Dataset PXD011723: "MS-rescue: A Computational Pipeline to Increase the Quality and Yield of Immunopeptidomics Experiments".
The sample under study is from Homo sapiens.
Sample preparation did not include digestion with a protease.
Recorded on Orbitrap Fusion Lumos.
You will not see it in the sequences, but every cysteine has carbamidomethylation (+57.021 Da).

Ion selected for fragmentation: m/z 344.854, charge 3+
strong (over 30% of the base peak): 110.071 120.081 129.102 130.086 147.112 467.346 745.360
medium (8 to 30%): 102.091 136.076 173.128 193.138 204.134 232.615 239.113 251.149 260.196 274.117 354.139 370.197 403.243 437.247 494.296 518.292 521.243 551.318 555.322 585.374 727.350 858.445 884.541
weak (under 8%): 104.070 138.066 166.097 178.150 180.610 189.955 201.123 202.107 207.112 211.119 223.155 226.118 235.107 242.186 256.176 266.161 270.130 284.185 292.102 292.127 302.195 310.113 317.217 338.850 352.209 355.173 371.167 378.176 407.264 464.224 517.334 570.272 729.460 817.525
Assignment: HTDKGSFLK [confident]
Monoisotopic mass: 1031.5400 Da
Explained intensity: 55%
Measured neutral mass: 1031.540 Da
Assignments: {"110.071": "imm. H", "129.102": "y1-H2O", "130.086": "y1-NH3", "147.112": "y1", "120.081": "imm. F", "551.318": "y5", "232.615": "b4-H2O²⁺", "260.196": "y2", "239.113": "b2", "204.134": "y3²⁺", "274.117": "internal GSF-H2O", "354.139": "b3", "521.243": "b5-H2O", "494.296": "y4", "207.112": "internal SF-CO", "407.264": "y3", "378.176": "b7-H2O²⁺", "235.107": "internal SF", "242.186": "y2-H2O", "464.224": "b4-H2O", "270.130": "b5²⁺", "338.850": "p-H2O³⁺", "211.119": "a2", "292.127": "internal GSF"}